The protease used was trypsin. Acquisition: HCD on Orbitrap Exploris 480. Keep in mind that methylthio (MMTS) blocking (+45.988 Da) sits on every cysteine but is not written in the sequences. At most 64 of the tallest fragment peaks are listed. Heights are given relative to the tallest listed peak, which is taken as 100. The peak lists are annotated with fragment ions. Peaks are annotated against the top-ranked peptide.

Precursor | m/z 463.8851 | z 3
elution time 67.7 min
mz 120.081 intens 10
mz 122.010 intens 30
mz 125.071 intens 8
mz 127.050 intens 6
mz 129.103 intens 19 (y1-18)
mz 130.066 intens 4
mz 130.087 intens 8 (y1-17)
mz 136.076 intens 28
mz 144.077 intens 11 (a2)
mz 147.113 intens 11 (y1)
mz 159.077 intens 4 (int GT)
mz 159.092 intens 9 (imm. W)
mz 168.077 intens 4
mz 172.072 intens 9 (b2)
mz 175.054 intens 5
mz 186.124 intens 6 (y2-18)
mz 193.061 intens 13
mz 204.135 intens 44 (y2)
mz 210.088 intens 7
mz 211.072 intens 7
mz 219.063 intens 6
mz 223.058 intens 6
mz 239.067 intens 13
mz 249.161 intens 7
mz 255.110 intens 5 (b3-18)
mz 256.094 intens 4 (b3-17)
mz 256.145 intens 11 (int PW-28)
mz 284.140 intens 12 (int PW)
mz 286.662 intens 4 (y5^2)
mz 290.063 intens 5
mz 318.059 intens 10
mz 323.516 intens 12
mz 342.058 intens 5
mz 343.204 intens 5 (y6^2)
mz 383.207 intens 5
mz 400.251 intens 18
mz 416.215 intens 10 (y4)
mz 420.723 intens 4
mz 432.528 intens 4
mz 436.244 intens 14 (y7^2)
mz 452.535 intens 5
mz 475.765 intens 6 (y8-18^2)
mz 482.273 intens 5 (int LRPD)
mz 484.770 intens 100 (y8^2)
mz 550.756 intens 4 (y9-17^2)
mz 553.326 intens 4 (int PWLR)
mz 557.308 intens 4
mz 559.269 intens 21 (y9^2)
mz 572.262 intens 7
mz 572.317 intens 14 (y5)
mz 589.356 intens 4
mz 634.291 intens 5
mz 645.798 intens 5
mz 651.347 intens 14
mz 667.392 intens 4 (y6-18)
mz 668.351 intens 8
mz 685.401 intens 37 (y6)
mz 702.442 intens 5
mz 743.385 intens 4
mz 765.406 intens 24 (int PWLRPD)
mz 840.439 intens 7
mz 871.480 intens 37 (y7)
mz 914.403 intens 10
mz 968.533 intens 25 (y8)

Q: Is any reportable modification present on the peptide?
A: No, nothing to report.

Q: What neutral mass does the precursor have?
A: 1388.633 Da; that is (m/z − 1.00728) times 3.

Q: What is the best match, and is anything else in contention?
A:
* NGTCPWLRPDGK (99%)

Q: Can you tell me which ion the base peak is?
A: The identity of the m/z 484.770 peak is y8^2: the last 8 residues (PWLRPDGK), charge 2+.

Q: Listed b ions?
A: b2.

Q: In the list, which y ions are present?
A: y1, y2, y4, y5, y6, y7, y8 and y9.

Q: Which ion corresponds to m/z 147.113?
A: That's y1 at m/z 147.113, in other words the last residue (K), charge 1+.